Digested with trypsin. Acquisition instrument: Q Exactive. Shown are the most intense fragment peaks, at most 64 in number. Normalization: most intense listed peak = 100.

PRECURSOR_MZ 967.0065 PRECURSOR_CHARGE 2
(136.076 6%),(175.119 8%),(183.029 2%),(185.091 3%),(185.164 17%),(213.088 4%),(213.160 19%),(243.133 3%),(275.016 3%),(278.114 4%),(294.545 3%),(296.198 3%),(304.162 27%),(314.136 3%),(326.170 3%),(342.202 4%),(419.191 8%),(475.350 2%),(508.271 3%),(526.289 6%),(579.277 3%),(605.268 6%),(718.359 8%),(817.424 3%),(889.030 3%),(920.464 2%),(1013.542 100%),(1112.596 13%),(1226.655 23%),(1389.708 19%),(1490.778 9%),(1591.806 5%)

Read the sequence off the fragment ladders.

The neutral mass is 1931.998 Da for the 2+ precursor at m/z 967.0065.

y ladder, starting at 19.018 for water plus a proton, read from the C-terminus:
y1 175.119: +156.101 = R
y2 304.162: +129.043 = E
y3 419.191: +115.029 = D
y4 605.268: +186.077 = W
y5 718.359: +113.091 = L/I
y6 817.424: +99.065 = V
y8 1013.542: +196.118 = a gap that may be P + V (this step gives no order)
y9 1112.596: +99.054 = V
y10 1226.655: +114.059 = N
y11 1389.708: +163.053 = Y
y13 1591.806: +202.098 = a mass that would fit T + T
The whole peptide (MH+) lies 341.20 above the last y ion, matching a gap that this step does not resolve

Start at 1.007 (a proton) and follow the b series from the N-terminus:
b2 213.160: +212.153 = a gap that may be L/I + V (this step gives no order)
b3 342.202: +129.042 = E
b? 920.464: +578.262 = a gap that this step does not resolve

These steps get as far as [212.153 Da]E[202.098 Da]YNV[196.118 Da]VLWDER, leaving the gaps open. Each L may be isoleucine.

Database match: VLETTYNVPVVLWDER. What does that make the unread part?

212.153 = VL (calculated 212.152)
202.098 = TT (calculated 202.095)
196.118 = PV (calculated 196.121)
Calculated mass 1931.999 Da; observed 1931.998 Da.

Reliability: almost certain
Peaks accounted for:
136.076 → immonium Y
175.119 → y(1)
185.164 → a(2)
213.160 → b(2)
243.133 → int LE
278.114 → int YN
296.198 → int VPV
304.162 → y(2)
342.202 → b(3)
419.191 → y(3)
526.289 → b(5)-H2O
605.268 → y(4)
718.359 → y(5)
817.424 → y(6)
920.464 → b(8)
1013.542 → y(8)
1112.596 → y(9)
1226.655 → y(10)
1389.708 → y(11)
1490.778 → y(12)
1591.806 → y(13)